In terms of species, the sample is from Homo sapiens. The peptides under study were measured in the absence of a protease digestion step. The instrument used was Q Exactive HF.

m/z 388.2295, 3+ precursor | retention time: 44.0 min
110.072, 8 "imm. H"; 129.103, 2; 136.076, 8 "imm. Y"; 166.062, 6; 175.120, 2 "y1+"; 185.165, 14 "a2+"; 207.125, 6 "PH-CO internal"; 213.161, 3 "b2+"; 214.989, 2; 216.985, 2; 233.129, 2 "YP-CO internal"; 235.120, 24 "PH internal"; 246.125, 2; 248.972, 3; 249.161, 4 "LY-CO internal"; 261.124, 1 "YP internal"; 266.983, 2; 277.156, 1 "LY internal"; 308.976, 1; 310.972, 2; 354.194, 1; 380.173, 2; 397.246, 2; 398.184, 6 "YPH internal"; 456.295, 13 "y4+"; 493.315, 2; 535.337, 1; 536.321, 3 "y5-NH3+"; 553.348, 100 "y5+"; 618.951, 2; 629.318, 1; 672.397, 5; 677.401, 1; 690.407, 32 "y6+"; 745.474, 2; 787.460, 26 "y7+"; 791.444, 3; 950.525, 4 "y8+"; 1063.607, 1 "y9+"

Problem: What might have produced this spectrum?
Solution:
1. VLYPHPPLAR - 99%

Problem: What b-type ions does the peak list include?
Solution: b2.